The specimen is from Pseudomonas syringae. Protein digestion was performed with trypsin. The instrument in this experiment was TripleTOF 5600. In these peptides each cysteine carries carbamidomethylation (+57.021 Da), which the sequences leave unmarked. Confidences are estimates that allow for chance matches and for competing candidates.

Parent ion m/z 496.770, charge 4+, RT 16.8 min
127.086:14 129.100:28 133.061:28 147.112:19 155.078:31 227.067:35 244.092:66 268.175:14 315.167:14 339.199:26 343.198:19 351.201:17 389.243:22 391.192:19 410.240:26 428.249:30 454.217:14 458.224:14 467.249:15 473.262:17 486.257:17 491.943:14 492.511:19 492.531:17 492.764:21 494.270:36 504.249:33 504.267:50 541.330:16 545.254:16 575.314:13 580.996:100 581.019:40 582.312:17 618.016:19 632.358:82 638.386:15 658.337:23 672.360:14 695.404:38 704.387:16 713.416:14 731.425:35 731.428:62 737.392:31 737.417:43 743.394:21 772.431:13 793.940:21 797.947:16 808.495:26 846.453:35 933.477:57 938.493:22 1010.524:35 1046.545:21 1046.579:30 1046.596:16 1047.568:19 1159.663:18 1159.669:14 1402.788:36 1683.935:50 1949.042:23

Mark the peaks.
147.11 = y(1) +K, 389.24 = y(3) +LE, 504.27 = y(4) +D, 632.36 = y(5) +K, 731.43 = y(6) +V, 846.45 = y(7) +D, 933.48 = y(8) +S, 467.25 = y(8)++, 1046.58 = y(9) +L, 1159.66 = y(10) +L, 1402.79 = y(12) +DK, 737.42 = y(13)++ +A, 491.94 = y(13)+++, 793.94 = y(14)++ +I, 1683.94 = y(15) +P, 581.00 = y(16)+++ +G, 244.09 = b(2) +DQ, 938.49 = b(9), 494.27 = b(14)+++, 129.10 = y(1)-H2O, 486.26 = y(4)-H2O, 713.42 = y(6)-H2O, 227.07 = b(2)-NH3, 492.51 = precursor-NH3++++, 315.17 = int ADK, 339.20 = int GPIA, 343.20 = int DVK, 428.25 = int IADK, 458.22 = int DVKD, 638.39 = int PIADKL, 492.76 = precursor-NH3++++ iso1

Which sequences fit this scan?
DQGPIADKLLSDVKDLEK, confident, 99%

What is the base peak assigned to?
m/z 580.996 is identified as y(16)+++, representing the last 16 residues (GPIADKLLSDVKDLEK), charge 3+.

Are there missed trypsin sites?
2; cleavage was missed after K8 and K14.